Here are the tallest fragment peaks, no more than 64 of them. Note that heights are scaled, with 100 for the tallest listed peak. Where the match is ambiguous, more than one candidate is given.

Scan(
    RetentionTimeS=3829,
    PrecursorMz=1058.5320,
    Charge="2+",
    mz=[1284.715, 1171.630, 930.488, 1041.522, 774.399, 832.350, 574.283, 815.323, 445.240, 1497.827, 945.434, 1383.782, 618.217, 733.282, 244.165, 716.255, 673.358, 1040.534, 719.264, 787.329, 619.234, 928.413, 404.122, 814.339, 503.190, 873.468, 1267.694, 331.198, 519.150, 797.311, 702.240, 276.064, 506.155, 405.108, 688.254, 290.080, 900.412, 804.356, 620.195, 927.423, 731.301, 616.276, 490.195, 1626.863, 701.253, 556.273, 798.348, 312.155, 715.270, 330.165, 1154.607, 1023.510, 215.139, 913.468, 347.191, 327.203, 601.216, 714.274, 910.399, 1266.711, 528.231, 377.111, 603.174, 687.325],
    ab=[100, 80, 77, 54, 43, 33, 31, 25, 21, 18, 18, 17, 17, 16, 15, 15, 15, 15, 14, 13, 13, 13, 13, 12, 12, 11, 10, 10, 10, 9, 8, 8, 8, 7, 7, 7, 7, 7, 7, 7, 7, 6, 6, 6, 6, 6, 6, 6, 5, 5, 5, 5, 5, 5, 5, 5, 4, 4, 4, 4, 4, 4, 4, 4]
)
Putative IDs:
- LTDC(+57.02)ENVLIQGVTVENSPK, 99%
PTMs: carbamidomethylation on C4
Elemental formula: C89H150N24O33S
Theoretical neutral mass: 2115.0518 Da
Precursor mass error: -1.1 ppm
Bonds covered: 15 of 18
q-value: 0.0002
Taxon: Segatella baroniae
Marked peaks:
m/z 215.139: b2
m/z 244.165: y2
m/z 276.064: internal-DC(+57.02)
m/z 290.080: internal-C(+57.02)E
m/z 312.155: b3-18
m/z 327.203: internal-NVL
m/z 330.165: b3
m/z 331.198: y3
m/z 377.111: internal-TDC(+57.02)
m/z 404.122: internal-C(+57.02)EN
m/z 405.108: internal-DC(+57.02)E
m/z 445.240: y4
m/z 490.195: b4
m/z 503.190: internal-C(+57.02)ENV
m/z 506.155: internal-TDC(+57.02)E
m/z 519.150: internal-DC(+57.02)EN
m/z 556.273: y5-18
m/z 574.283: y5
m/z 619.234: b5
m/z 673.358: y6
m/z 715.270: b6-18
m/z 716.255: b6-17
m/z 733.282: b6
m/z 774.399: y7
m/z 804.356: a7
m/z 814.339: b7-18
m/z 815.323: b7-17
m/z 832.350: b7
m/z 873.468: y8
m/z 913.468: y9-17
m/z 927.423: b8-18
m/z 928.413: b8-17
m/z 930.488: y9
m/z 945.434: b8
m/z 1040.534: y10-18
m/z 1041.522: y10-17
m/z 1154.607: y11-17
m/z 1171.630: y11
m/z 1266.711: y12-18
m/z 1267.694: y12-17
m/z 1284.715: y12
m/z 1383.782: y13
m/z 1497.827: y14
m/z 1626.863: y15

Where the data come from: This one is from Segatella baroniae B14. Protein digestion was performed with trypsin. Setup: Q Exactive HF, HCD.